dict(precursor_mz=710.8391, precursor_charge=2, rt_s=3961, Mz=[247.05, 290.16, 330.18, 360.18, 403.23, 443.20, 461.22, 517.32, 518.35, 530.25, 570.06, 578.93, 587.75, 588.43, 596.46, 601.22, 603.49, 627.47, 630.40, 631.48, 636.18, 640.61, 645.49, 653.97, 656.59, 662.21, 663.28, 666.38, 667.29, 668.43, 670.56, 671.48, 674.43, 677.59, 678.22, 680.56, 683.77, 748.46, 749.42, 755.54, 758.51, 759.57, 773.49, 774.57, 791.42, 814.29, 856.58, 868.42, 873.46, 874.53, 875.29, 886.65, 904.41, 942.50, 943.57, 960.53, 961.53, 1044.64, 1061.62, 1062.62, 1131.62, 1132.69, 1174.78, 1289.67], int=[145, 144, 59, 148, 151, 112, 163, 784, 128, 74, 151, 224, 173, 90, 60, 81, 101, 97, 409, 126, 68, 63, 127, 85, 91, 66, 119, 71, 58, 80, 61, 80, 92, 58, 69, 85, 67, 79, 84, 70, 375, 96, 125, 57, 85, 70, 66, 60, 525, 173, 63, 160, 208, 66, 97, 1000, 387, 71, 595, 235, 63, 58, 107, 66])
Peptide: MDLTSDQINLDR (99%)
PTMs: none; Calculated monoisotopic mass: 1419.6664 Da; Precursor mass error: -1.9 ppm; Cleavages seen: 10 of 11; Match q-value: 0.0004; Species: Mesomycoplasma hyopneumoniae
Assigned peaks: b(2) 247.05, y(2) 290.16, b(3) 360.18, y(3) 403.23, b(4)-H2O 443.20, b(4) 461.22, y(4) 517.32, y(4) isotope 518.35, b(5)-H2O 530.25, y(10)-H2O++ 578.93, y(10)++ 587.75, y(5) 630.40, y(5) isotope 631.48, y(11)++ 645.49, b(6) 663.28, y(6) 758.51, y(6) isotope 759.57, b(7) 791.42, y(7)-NH3 856.58, y(7) 873.46, y(7) isotope 874.53, b(8) 904.41, y(8)-H2O 942.50, y(8) 960.53, y(8) isotope 961.53, y(9)-NH3 1044.64, y(9) 1061.62, y(9) isotope 1062.62, b(10) 1131.62, y(11) 1289.67

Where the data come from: Species listed for the study: Mesomycoplasma hyopneumoniae 232 and Mycoplasma feriruminatoris. Sample conditions: strain: 232; material: cells; medium: Hayflick medium without glucose with 0.5% sodium pyruvate; time: 48 h growth. The proteins underwent trypsin digestion. Acquisition: CID on LTQ Orbitrap Velos. Fragment masses are of low resolution, good to about 0.5 m/z.